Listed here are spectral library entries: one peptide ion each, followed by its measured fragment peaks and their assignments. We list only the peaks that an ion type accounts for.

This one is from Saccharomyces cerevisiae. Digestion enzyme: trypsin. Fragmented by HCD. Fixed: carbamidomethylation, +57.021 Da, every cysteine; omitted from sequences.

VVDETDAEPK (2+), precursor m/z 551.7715
84.082, int 13 (Imm-K-NH3)
129.104, int 28 (y1-H2O)
130.088, int 12 (y1-NH3)
147.115, int 26 (y1)
171.152, int 100 (a2)
199.148, int 28 (b2)
226.159, int 6 (y2-H2O)
244.170, int 45 (y2)
314.177, int 6 (b3)
355.204, int 7 (y3-H2O)
502.239, int 6 (y9^2)
559.283, int 6 (y5)
660.332, int 12 (y6)
789.376, int 10 (y7)
904.405, int 72 (y8)
1003.475, int 12 (y9)
Certainty: 99%

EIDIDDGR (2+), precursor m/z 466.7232
84.045, int 5 (Imm-E-H2O)
86.097, int 100 (Imm-L/I)
88.040, int 3 (Imm-D)
102.056, int 5 (a1)
112.088, int 2 (Imm-R-NH3)
158.094, int 3 (y1-NH3)
175.120, int 12 (y1)
201.125, int 17 (internal ID-CO)
215.116, int 2 (y2-NH3)
215.141, int 41 (a2)
225.125, int 7 (b2-H2O)
229.120, int 4 (internal ID)
232.143, int 25 (y2)
243.136, int 3 (b2)
340.154, int 5 (b3-H2O)
347.171, int 13 (y3)
462.199, int 28 (y4)
575.285, int 12 (y5)
690.313, int 29 (y6)
Certainty: 99%

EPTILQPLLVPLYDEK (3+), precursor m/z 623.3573
129.103, int 10 (y1-H2O)
136.077, int 15 (Imm-Y)
147.114, int 13 (y1)
258.148, int 11 (y2-H2O)
276.158, int 13 (y2)
324.232, int 7 (internal PLL)
382.700, int 34 (y6^2)
391.187, int 6 (y3)
423.229, int 35 (b4-H2O)
489.241, int 22 (internal PLYD)
536.314, int 17 (b5-H2O)
554.252, int 18 (y4)
618.281, int 6 (internal PLYDE)
664.374, int 17 (b6-H2O)
667.337, int 11 (y5)
682.385, int 42 (b6)
764.391, int 100 (y6)
863.461, int 21 (y7)
892.521, int 14 (b8)
976.544, int 19 (y8)
Certainty: 99%

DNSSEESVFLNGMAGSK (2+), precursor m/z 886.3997
120.082, int 10 (Imm-F)
129.103, int 13 (y1-H2O)
147.114, int 10 (y1)
202.084, int 8 (a2)
217.084, int 12 (internal SE)
230.079, int 33 (b2)
291.169, int 19 (y3)
299.102, int 14 (b3-H2O)
317.113, int 13 (b3)
346.127, int 8 (internal SEE)
362.208, int 23 (y4)
386.135, int 11 (b4-H2O)
515.178, int 13 (b5-H2O)
550.271, int 25 (y6)
644.222, int 7 (b6-H2O)
664.315, int 44 (y7)
777.400, int 42 (y8)
830.325, int 7 (b8-H2O)
924.469, int 100 (y9)
1023.539, int 31 (y10)
1092.555, int 18 (y11-H2O)
1110.570, int 53 (y11)
1221.613, int 9 (y12-H2O)
1239.614, int 35 (y12)
1368.658, int 16 (y13)
1455.692, int 12 (y14)
Certainty: 99%

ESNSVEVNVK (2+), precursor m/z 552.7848
84.045, int 21 (Imm-E-H2O)
84.082, int 43 (Imm-K-NH3)
87.056, int 23 (Imm-N)
102.056, int 31 (a1)
129.104, int 86 (y1-H2O)
130.088, int 31 (y1-NH3)
147.115, int 100 (y1)
189.090, int 10 (a2)
199.075, int 16 (b2-H2O)
313.119, int 13 (b3-H2O)
360.231, int 15 (y3)
400.153, int 11 (b4-H2O)
459.301, int 15 (y4)
588.345, int 44 (y5)
687.415, int 13 (y6)
774.447, int 12 (y7)
888.492, int 9 (y8)
Certainty: 99%

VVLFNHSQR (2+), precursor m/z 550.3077
84.045, int 34 (Imm-Q-NH3)
86.097, int 100 (Imm-L/I)
87.056, int 14 (Imm-N)
101.072, int 38 (Imm-Q)
110.072, int 20 (Imm-H)
112.088, int 13 (Imm-R-NH3)
120.081, int 44 (Imm-F)
171.150, int 90 (a2)
175.120, int 64 (y1)
199.146, int 67 (b2)
303.180, int 12 (y2)
312.231, int 19 (b3)
390.213, int 21 (y3)
394.697, int 29 (y6^2)
451.239, int 77 (y7^2)
500.774, int 29 (y8^2)
527.272, int 27 (y4)
641.316, int 55 (y5)
788.385, int 73 (y6)
901.469, int 89 (y7)
1000.541, int 12 (y8)
Certainty: 99%